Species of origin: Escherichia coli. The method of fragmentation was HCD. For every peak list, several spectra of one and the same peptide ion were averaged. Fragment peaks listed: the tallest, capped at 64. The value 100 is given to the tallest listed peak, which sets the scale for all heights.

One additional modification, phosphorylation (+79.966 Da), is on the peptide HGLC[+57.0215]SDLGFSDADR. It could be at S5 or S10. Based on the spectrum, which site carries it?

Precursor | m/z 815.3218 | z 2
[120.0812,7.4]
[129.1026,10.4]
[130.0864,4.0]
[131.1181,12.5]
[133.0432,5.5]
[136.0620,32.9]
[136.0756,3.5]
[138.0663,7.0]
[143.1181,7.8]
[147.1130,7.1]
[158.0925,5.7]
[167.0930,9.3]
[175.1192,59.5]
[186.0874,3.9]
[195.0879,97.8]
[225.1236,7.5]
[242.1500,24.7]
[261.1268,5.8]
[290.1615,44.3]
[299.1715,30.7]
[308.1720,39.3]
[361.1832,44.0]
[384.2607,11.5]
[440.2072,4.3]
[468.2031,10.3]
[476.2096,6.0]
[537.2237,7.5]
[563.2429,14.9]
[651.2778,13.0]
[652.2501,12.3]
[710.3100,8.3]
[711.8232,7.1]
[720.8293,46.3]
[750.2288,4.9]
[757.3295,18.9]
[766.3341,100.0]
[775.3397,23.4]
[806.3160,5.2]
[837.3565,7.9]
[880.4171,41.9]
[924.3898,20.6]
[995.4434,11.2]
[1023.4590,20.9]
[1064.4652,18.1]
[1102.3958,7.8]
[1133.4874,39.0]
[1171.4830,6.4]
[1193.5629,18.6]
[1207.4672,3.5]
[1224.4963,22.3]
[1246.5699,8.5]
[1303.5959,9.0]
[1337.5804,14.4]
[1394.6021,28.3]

Localized to S5: HGLC[+57.0215]S[+79.9663]DLGFSDADR. Looking at y5 at 563.2429, y8 at 880.4171 and y9 at 995.4434, the match is with S5, not with S10.

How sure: 99%
Fragment ions:
y1: 175.1192
y3: 361.1832
y4: 476.2096
y5: 563.2429
y6: 710.3100
y8: 880.4171
y9: 995.4434
b2: 195.0879
b3: 308.1720
b4: 468.2031
b6: 750.2288
y1-NH3: 158.0925
y10-H3PO4: 1064.4652
y11-H3PO4: 1224.4963
y12-H3PO4: 1337.5804
y13-H3PO4: 1394.6021
b3-H2O: 290.1615
b5-H3PO4: 537.2237
b6-H3PO4: 652.2501
b11-H3PO4: 1171.4830
a2: 167.0930
a4: 440.2072
parent-H3PO4(2+): 766.3341
parent-H2O(2+): 806.3160
imm(F): 120.0812
imm(C(cam)): 133.0432